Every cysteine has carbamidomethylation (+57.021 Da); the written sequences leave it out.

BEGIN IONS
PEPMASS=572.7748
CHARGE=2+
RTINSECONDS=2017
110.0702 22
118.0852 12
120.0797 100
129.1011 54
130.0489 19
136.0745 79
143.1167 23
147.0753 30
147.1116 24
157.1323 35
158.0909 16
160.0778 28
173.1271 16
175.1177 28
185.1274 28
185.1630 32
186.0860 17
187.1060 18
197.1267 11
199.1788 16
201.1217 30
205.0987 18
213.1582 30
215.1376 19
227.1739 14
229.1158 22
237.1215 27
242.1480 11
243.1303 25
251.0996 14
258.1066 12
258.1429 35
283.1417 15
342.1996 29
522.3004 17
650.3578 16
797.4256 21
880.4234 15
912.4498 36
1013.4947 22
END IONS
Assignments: 120.0797 is F immonium | 136.0745 is Y immonium | 158.0909 is y1-NH3 | 175.1177 is y1 | 205.0987 is a2 | 522.3004 is y4 | 650.3578 is y5 | 797.4256 is y6 | 912.4498 is y7 | 1013.4947 is y8
Leading candidate: MTDFQYLAR
Estimated confidence: almost certain, 99%
Modifications: none; Share of listed intensity explained: 34%; Backbone bonds with an ion: 6 of 8; Precursor neutral mass: 1143.535 Da; Stretches of unproven order: Y6-A8

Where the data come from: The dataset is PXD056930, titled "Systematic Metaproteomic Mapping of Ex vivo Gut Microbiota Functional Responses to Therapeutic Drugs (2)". Conditions of this sample: organism: human gut metagenome; material: feces (ex vivo cultured gut microbiota). Peptides were generated by digestion with trypsin. Mass spectrometer: Orbitrap Exploris 480. Fragmentation method: HCD.